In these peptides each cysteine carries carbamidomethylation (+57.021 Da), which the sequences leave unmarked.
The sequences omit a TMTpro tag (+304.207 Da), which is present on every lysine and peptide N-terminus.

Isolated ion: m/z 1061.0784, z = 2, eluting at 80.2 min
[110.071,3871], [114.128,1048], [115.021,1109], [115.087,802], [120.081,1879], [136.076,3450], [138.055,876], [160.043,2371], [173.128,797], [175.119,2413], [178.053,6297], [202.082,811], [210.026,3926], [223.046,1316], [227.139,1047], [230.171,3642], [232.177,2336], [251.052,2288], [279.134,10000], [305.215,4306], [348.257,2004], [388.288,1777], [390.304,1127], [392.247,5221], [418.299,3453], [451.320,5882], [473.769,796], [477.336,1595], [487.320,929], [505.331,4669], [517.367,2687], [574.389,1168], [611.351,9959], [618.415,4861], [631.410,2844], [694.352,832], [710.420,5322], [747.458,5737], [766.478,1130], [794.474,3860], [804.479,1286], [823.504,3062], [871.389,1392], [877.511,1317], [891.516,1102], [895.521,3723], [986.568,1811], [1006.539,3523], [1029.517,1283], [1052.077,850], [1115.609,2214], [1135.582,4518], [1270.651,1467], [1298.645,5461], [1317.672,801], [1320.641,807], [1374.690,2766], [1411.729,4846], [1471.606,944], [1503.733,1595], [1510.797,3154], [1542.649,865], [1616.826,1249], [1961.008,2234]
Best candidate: SILEGSDEYLVCK (confidence 99%)
Formula: C81[13C]14H155N17[15N]4O30S
Theoretical neutral mass: 2120.1321 Da
Precursor mass error: +4.8 ppm
Precursor neutral mass: 2120.142 Da
Interpreted peaks:
136.08: Imm-Y
305.22: cleaved tag
392.25: b1
451.32: y1
477.34: a2
487.32: b2-18
505.33: b2
611.35: y2
618.42: b3
710.42: y3
747.46: b4
804.48: b5
823.50: y4
891.52: b6
986.57: y5
1006.54: b7
1052.08: precursor-18(2+)
1115.61: y6
1135.58: b8
1270.65: a9
1298.65: b9
1317.67: y8
1374.69: y9
1411.73: b10
1503.73: y10
1510.80: b11
1616.83: y11

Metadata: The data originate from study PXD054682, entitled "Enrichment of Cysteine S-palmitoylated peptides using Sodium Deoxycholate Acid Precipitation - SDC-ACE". The study covers Acyrthosiphon pisum and Mus musculus. Sample conditions: material: tissue membrane protein fraction (pooled TMT mix of six tissues); tmt channels: kidney, heart, brain, liver, brown adipose tissue, white adipose tissue (2 replicates each), tissue mixture; extract: SDC-ACE enriched de-palmitoylated peptides; method: TMTpro labelling, high pH RP fractionation, Orbitrap Exploris 480, HCD; fraction: high pH fraction 05. Protein digestion was performed with trypsin. Fragmentation technique: HCD.